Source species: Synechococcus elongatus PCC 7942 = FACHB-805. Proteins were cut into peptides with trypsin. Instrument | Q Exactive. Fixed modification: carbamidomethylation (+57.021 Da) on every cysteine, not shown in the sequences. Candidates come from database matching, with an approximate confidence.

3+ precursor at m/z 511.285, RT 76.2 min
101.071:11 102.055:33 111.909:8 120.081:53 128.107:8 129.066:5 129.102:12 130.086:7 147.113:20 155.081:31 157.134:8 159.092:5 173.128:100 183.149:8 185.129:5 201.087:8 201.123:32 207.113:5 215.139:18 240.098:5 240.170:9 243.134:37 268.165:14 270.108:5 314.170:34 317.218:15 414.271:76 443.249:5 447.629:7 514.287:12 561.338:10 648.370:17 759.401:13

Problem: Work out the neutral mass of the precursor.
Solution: With 1.00728 as the proton mass, (m/z − 1.00728) × 3 = 1530.833 Da.

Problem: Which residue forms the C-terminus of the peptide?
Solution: K = lysine.

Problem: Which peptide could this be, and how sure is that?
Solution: SLLEALEQSFPGIK 99%

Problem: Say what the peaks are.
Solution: y_1 = 147.113 | y_3 = 317.218 | y_4 = 414.271 | y_5 = 561.338 | y_6 = 648.370 | b_2 = 201.123 | b_4 = 443.249 | b_5 = 514.287 | y_1-H2O = 129.102 | y_1-NH3 = 130.086 | y_7-NH3 = 759.401 | a_2 = 173.128 | internal PG = 155.081 | internal AL-CO = 157.134 | internal AL = 185.129 | internal EA = 201.087 | internal LE-CO = 215.139 | internal LE = 243.134 | internal PGI = 268.165 | internal LEA = 314.170 | immonium Q = 101.071 | immonium E = 102.055 | immonium F = 120.081

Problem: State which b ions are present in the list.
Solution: b2, b4 and b5.

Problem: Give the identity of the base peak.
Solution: The peak at m/z 173.128 is the ion a_2, which here means the first 2 residues (SL), charge 1+, minus CO.